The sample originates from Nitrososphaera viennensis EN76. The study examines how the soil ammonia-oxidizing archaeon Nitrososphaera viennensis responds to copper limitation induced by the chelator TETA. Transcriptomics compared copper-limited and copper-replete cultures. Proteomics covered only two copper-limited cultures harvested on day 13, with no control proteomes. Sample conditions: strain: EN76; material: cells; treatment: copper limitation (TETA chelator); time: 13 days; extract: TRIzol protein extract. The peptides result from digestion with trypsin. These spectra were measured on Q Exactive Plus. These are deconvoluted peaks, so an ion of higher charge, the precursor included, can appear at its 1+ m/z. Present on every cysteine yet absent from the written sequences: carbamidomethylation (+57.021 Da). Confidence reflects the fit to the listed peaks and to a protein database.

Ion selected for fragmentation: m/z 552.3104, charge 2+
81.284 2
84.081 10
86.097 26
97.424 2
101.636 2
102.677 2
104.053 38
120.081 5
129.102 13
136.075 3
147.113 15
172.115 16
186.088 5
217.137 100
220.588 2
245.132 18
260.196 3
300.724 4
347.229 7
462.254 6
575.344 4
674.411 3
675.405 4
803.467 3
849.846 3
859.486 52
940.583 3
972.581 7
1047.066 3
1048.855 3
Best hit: MLGQVLDSLK
Probability: 99%
PTMs: none
Chemical formula: C48H86N12O15S
Precursor mass error: +0.6 ppm
Explained intensity: 84%
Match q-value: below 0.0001
Source protein: Uncharacterized protein (NVIE_002240, A0A060HCG6)
Taxon: Nitrososphaera viennensis
Order not fixed by the main ion series: G3-Q4
Assigned peaks:
217.14 a2
859.49 y8
104.05 immonium M
86.10 immonium L/I
245.13 b2
147.11 y1
129.10 y1-H2O
84.08 immonium K-NH3
972.58 y9
347.23 y3
462.25 y4
186.09 internal GQ
575.34 y5
260.20 y2
674.41 y6